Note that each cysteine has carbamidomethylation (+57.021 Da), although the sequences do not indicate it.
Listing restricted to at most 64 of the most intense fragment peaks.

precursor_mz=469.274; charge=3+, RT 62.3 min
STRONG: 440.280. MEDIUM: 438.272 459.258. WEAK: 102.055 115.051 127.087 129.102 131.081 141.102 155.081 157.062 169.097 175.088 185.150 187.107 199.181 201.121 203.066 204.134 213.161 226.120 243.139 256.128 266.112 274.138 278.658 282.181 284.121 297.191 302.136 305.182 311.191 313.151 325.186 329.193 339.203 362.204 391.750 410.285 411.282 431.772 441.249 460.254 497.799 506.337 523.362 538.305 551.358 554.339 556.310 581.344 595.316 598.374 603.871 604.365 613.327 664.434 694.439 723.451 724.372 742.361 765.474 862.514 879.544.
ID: IPAGVLLEGPPGTGK
P(correct): 99%
PTMs: none; Elemental formula: C64H108N16O19; Share of listed intensity explained: 34%; Protein match: ATP-dependent zinc metalloprotease FtsH (ftsH, O69076); Position in protein: 219-233; Protein's organism: Streptococcus pneumoniae; Neutral mass: 1404.800 Da; Order taken from the database: I1-A3, G14-K15
Fragment annotation:
- b5, 438.272
- y5, 459.258
- b6, 551.358
- internal-PAGV, 325.186
- y6, 556.310
- y7, 613.327
- a6, 523.362
- internal-PAG, 226.120
- E immonium, 102.055
- y4, 362.204
- y6(2+), 278.658
- internal-PGT, 256.128
- y8-H2O, 724.372
- internal-EGP-H2O, 266.112
- y2-NH3, 187.107
- y2, 204.134
- b4, 339.203
- y6-H2O, 538.305
- y5-H2O, 441.249
- b3, 282.181
- y7-H2O, 595.316
- y1-H2O, 129.102
- internal-EGP, 284.121
- internal-PGTG, 313.151
- b7, 664.434
- y3, 305.182

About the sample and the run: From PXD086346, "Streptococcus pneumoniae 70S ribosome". Derived from Streptococcus pneumoniae TIGR4. Sample conditions: strain: TIGR4; material: purified 70S ribosome; genotype: wild type; extract: in-gel trypsin digest, three gel slices. Proteolysis was carried out with trypsin. Spectra from Q Exactive HF.